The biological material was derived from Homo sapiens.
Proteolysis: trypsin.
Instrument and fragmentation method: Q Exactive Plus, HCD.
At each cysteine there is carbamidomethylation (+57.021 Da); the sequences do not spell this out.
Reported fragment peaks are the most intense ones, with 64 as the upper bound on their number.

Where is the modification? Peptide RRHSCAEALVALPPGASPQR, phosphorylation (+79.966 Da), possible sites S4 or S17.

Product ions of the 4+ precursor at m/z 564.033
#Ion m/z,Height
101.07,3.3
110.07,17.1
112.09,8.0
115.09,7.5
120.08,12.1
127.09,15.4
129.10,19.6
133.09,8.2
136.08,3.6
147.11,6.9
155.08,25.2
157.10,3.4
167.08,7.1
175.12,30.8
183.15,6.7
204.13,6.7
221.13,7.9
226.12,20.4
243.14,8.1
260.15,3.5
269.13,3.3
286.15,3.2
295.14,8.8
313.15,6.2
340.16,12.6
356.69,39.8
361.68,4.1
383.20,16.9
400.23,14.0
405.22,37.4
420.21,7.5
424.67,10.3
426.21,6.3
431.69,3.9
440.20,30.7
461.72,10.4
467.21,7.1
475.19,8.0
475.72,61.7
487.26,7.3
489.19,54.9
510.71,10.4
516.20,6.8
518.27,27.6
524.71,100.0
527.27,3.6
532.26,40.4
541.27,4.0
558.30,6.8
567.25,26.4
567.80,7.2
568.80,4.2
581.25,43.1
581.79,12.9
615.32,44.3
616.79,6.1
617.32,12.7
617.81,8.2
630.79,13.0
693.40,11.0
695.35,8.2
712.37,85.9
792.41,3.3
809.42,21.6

Checked against b7++ at 489.19, b8++ at 524.71 and y7+ at 712.37: S4 fits, no fit for S17. Site = S4; peptide = RRHS(+79.97)CAEALVALPPGASPQR.

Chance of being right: 99%
Identified fragments:
- b8++, 524.71
- y7+, 712.37
- b8-H3PO4++, 475.72
- b7++, 489.19
- y6+, 615.32
- b9++, 581.25
- b9-H3PO4++, 532.26
- y7++, 356.69
- y8++, 405.22
- y1+, 175.12
- b7-H3PO4++, 440.20
- internal PG, 155.08
- y8+, 809.42
- internal PQ, 226.12
- H immonium, 110.07
- y3-NH3+, 383.20
- internal PG-CO, 127.09
- y3+, 400.23
- b10++, 630.79
- b10-H3PO4++, 581.79
- b11-H3PO4++, 617.32
- b5-H3PO4++, 340.16
- b6++, 424.67
- internal SPQ-H2O, 295.14
- y7-NH3+, 695.35
- R-NH3 immonium, 112.09
- y4+, 487.26
- y5+, 558.30
- b8-NH3++, 516.20
- internal SPQ, 313.15
- y5-NH3+, 541.27
- b4-H3PO4++, 260.15
- Q immonium, 101.07
- y2-NH3+, 286.15